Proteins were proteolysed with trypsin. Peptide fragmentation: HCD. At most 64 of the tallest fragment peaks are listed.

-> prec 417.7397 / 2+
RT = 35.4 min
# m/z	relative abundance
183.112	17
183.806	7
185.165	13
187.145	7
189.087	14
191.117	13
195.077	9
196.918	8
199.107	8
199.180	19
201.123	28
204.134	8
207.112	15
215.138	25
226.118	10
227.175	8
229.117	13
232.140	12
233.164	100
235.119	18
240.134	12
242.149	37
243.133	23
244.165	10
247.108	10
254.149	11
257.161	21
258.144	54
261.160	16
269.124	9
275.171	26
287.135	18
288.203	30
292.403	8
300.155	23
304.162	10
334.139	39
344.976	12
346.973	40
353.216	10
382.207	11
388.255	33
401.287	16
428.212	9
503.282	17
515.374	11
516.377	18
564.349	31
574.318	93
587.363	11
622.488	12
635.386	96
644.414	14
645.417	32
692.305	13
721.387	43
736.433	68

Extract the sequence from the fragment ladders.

A neutral mass of 833.465 Da follows from the precursor at m/z 417.7397 with charge 2+.

The y ions, taken from the C-terminus, build up from water plus a proton (19.018):
y2 275.171: +256.153 = perhaps K + Q (order unknown)
y3 388.255: +113.084 = L/I
y4 503.282: +115.027 = D
y5 574.318: +71.036 = A
y6 721.387: +147.069 = F
How far from the last y ion to MH+? 113.09 = L/I

Together the steps give LFADL[gap 256.153], with each open stretch written as its mass. L = Leu or Ile.

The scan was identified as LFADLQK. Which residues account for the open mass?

256.153: QK, 256.154 by calculation
The whole peptide comes to 833.465 Da, against 833.465 measured.

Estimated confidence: 0.98
Marked peaks:
233.164 a2
257.161 y2-18
258.144 y2-17
261.160 b2
275.171 y2
300.155 int ADL
334.139 int FAD
388.255 y3
428.212 int ADLQ
503.282 y4
574.318 y5
721.387 y6